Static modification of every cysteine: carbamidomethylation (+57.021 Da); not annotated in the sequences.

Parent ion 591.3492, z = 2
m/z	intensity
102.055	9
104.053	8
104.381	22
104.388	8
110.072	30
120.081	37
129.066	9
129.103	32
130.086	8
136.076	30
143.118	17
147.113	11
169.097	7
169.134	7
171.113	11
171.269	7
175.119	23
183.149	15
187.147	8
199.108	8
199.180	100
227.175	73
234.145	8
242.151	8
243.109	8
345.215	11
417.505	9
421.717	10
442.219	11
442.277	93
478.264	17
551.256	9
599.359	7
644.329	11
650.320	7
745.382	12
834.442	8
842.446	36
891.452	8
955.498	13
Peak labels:
175.119,y1+
442.277,y4+
644.329,y6+
745.382,y7+
421.717,y8++
478.264,y9++
227.175,b2+
199.180,a2+
143.118,internal-GL-CO
171.113,internal-GL
199.108,internal-PT
Peptide candidates: {"LILPTSDPGLR": "near certain, 99%"}
Modified residues: none | Formula: C53H92N14O16 | Theoretical neutral mass: 1180.6816 Da | Matched intensity: 49% | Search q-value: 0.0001 | Precursor neutral mass: 1180.684 Da | Residues the ladder does not order: S6-D7, P8-L10

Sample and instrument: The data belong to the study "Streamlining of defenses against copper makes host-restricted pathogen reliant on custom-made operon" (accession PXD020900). The sample is from Bordetella bronchiseptica. Sample conditions: material: cells; medium: Stainer-Scholte medium. Digestion protease: trypsin. The instrument used was Q Exactive.